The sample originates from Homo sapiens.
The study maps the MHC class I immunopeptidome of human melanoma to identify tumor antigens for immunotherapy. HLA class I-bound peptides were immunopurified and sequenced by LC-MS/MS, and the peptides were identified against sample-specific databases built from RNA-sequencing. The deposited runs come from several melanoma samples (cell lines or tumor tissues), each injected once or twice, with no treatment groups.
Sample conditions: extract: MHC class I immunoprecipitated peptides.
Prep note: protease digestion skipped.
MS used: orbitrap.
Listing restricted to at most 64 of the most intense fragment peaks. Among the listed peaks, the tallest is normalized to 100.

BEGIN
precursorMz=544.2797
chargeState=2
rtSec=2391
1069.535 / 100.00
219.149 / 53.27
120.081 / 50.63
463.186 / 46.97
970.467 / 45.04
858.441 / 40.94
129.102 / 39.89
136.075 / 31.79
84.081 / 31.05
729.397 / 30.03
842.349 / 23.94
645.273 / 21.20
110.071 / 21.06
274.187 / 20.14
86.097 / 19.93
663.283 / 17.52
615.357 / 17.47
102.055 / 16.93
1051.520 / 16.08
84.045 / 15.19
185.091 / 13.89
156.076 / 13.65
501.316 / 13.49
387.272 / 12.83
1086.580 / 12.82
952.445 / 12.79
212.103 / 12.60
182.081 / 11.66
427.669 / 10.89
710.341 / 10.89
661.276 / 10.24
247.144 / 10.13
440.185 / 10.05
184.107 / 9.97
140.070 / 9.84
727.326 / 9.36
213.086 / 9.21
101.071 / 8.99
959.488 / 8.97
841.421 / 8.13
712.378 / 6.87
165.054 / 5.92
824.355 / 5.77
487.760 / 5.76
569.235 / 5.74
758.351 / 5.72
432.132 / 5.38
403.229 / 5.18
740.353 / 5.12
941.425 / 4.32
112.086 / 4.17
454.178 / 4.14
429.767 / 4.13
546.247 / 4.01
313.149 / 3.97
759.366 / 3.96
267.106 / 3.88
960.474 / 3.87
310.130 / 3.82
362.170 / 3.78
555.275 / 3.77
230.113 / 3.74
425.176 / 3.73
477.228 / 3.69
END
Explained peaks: y2+ +RV 274.187 | y3+ +L 387.272 | y4+ +N 501.316 | y5+ +N 615.357 | y6+ +N 729.397 | y7+ +E 858.441 | y8+ +T 959.488 | b2+ +QT 230.113 | b8+ 970.467 | y6-NH3+ 712.378 | y7-NH3+ 841.421 | b2-H2O+ 212.103 | b2-NH3+ 213.086 | b5-H2O+ 569.235 | b8-NH3++ 477.228 | a1+ 101.071 | imm E-H2O 84.045 | imm L/I 86.097 | imm E 102.055 | imm R-NH3 112.086
Putative IDs: {"QTENNNLRV": "99%"}
PTMs: none; Molecular formula: C43H74N16O17; Monoisotopic mass: 1086.5418 Da; Share of listed intensity explained: 31%; Bonds covered: 8 of 8; Protein match: Kinesin-like protein KIF21A (KIF21A, Q7Z4S6); Residues: 429-437; Organism: Homo sapiens; Measured neutral mass: 1086.545 Da